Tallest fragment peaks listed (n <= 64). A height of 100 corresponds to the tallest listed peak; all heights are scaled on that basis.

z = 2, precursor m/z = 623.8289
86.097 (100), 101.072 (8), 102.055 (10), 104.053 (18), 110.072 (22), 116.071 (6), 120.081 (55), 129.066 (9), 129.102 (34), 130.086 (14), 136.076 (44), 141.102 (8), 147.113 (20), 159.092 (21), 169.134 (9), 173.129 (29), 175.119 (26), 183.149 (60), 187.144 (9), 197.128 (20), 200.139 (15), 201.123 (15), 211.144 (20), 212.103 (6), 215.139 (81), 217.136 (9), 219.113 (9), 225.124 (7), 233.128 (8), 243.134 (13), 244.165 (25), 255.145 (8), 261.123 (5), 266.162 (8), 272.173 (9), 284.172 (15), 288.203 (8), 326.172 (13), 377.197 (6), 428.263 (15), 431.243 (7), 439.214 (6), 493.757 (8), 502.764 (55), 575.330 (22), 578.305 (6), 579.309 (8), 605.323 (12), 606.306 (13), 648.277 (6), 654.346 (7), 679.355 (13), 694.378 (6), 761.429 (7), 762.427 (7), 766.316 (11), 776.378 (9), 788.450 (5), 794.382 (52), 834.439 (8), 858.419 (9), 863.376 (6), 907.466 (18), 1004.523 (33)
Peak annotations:
imm L/I: 86.10
a2: 215.14
int(IP-CO): 183.15
imm F: 120.08
y8²⁺: 502.76
y6: 794.38
y1-H2O: 129.10
y8: 1004.52
imm H: 110.07
y1: 147.11
int(IP): 211.14
y7: 907.47
y2: 284.17
y1-NH3: 130.09
b2: 243.13
int(PID): 326.17
y5: 679.36
a1: 102.06
y6-H2O: 776.38
y8-H2O²⁺: 493.76
y2-H2O: 266.16
y3: 431.24
b2-H2O: 225.12
y4: 578.31
Best candidate: EIPIDTFFHK
Confidence: near certain, 99%
Alternatives: n/a
Mods: none
Chemical formula: C60H87N13O16
Calculated monoisotopic mass: 1245.6394 Da
Precursor error: +3.1 ppm
Bond coverage: 8 of 9
Source protein: Uncharacterized protein (CJ263_18430, A0A223V9I6)

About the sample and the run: Sample: Maribacter sp. MAR_2009_72. Proteolysis: trypsin. Spectra were acquired by HCD fragmentation; the instrument was Q Exactive HF.